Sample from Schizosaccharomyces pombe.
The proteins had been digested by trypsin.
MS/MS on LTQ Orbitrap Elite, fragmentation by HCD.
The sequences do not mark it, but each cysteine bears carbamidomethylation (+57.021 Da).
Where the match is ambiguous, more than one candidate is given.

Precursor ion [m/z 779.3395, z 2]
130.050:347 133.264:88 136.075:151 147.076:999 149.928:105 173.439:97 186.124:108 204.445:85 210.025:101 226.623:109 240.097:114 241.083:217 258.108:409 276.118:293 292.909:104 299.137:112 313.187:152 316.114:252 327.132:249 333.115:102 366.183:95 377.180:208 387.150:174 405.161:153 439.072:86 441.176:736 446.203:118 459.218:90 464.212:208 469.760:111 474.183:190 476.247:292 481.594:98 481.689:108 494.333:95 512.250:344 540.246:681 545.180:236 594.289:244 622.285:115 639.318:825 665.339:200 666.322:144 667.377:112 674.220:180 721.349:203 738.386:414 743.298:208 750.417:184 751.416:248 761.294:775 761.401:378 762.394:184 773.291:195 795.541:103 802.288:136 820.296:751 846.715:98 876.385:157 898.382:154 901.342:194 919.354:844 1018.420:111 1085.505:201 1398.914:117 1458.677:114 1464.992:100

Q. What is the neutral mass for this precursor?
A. The value is 1556.664 Da, the product of (m/z − 1.00728) and 2.

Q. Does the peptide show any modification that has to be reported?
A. No modification to report.

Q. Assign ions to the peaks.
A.
* 147.076 = y1
* 276.118 = y2
* 405.161 = y3
* 820.296 = y7
* 919.354 = y8
* 1018.420 = y9
* 327.132 = b2
* 441.176 = b3
* 540.246 = b4
* 639.318 = b5
* 738.386 = b6
* 130.050 = y1-NH3
* 258.108 = y2-H2O
* 387.150 = y3-H2O
* 802.288 = y7-H2O
* 901.342 = y8-H2O
* 622.285 = b5-NH3
* 721.349 = b6-NH3
* 299.137 = a2
* 512.250 = a4
* 313.187 = int(NVV)
* 377.180 = int(YNV)
* 476.247 = int(YNVV)
* 136.075 = imm Y

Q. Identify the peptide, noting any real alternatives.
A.
* YYNVVVGNDEEEQ - 99%